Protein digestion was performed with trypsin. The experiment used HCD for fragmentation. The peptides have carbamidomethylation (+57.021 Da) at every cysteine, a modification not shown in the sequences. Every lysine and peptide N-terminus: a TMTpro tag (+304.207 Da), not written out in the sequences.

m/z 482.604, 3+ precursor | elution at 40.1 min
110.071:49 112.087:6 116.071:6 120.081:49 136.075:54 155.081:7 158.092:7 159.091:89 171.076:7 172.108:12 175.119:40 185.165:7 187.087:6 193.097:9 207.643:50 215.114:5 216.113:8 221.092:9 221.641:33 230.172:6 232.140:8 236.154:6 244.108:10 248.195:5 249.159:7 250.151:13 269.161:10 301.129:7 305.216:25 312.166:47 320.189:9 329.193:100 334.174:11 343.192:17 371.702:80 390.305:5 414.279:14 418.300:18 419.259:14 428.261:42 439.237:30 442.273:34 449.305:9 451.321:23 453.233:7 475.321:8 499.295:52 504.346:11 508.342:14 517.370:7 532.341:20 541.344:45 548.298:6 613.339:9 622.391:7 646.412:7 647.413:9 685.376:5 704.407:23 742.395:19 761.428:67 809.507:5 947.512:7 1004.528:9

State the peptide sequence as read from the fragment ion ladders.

Precursor m/z 482.604, charge 3+, neutral mass 1444.790 Da.

y series, C-terminal residue first, counted from water plus a proton (19.018):
y1 175.119: +156.101 = R
y2 232.140: +57.021 = G
y3 329.193: +97.053 = P
y4 428.261: +99.068 = V
y5 541.344: +113.083 = L/I
y6 704.407: +163.063 = Y
y7 761.428: +57.021 = G
y8 947.512: +186.084 = W
y9 1004.528: +57.016 = G
What remains between the final y ion and the whole peptide (MH+)? 441.27 = H with the terminal +304.21

Take a proton (1.007) as the start and read the b series from the N-terminus:
b1 442.273: +441.266 = H with the terminal +304.21
b2 499.295: +57.022 = G
b3 685.376: +186.081 = W
b4 742.395: +57.019 = G

So the match is HGWGYLVPGR, and its mass works out to 1444.790 Da. Caveat: nothing in these steps tells L from I.

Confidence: very high
Fragment matches:
- 110.071: imm(H)
- 112.087: imm(R-NH3)
- 136.075: imm(Y)
- 155.081: PG internal
- 158.092: y1-NH3+
- 159.091: imm(W)
- 175.119: y1+
- 193.097: GY-CO internal
- 215.114: y2-NH3+
- 216.113: GW-CO internal
- 221.092: GY internal
- 221.641: b1++
- 232.140: y2+
- 244.108: GW internal
- 250.151: b2++
- 301.129: GWG internal
- 305.216: tag ion
- 312.166: y3-NH3+
- 329.193: y3+
- 334.174: GYL internal
- 343.192: b3++
- 371.702: b4++
- 414.279: a1+
- 428.261: y4+
- 442.273: b1+
- 453.233: b5++
- 499.295: b2+
- 541.344: y5+
- 685.376: b3+
- 704.407: y6+
- 742.395: b4+
- 761.428: y7+
- 947.512: y8+
- 1004.528: y9+